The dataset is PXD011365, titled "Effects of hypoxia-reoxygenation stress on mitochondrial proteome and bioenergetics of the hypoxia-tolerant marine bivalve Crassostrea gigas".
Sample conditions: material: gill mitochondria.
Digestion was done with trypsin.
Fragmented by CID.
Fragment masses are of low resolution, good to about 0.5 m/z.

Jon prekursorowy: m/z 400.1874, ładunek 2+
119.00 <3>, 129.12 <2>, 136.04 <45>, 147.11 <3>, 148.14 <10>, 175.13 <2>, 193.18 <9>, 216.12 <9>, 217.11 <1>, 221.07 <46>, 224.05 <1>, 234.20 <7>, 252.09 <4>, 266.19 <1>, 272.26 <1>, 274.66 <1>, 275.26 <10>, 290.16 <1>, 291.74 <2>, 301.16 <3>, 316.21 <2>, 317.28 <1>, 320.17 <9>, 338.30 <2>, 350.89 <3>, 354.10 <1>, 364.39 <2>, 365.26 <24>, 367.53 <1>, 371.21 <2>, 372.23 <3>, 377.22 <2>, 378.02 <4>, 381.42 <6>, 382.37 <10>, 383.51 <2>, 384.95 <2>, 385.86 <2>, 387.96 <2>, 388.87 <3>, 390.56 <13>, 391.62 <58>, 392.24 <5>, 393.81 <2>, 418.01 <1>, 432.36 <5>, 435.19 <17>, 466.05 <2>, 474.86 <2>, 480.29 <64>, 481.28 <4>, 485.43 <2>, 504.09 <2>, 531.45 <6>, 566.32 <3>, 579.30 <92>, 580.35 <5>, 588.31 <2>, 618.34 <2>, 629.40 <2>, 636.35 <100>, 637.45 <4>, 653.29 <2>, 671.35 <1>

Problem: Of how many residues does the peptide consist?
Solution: The peptide is 7 residues long.

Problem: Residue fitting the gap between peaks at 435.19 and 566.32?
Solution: Difference 131.13, in line with methionine (M) (residue mass 131.04).

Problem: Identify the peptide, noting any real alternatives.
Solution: YGVDMSK
Probability correct: 99%

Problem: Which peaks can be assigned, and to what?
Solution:
* 129.12 = y1-H2O
* 147.11 = y1
* 193.18 = a2
* 216.12 = y2-H2O
* 221.07 = b2
* 234.20 = y2
* 320.17 = b3
* 365.26 = y3
* 391.62 = precursor-H2O^2
* 435.19 = b4
* 480.29 = y4
* 481.28 = y4 M+1
* 566.32 = b5
* 579.30 = y5
* 580.35 = y5 M+1
* 636.35 = y6
* 637.45 = y6 M+1

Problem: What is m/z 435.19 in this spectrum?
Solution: The identity of the m/z 435.19 peak is b4: the first 4 residues (YGVD), charge 1+.

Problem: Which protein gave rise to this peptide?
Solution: Plasminogen (A0A8W8I5I6), residues 426 to 432; number of other genes with the same peptide: 3.

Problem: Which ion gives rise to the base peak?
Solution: m/z 636.35 represents y6, namely the last 6 residues (GVDMSK), charge 1+.

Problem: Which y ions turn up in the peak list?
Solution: y1, y2, y3, y4, y5 and y6.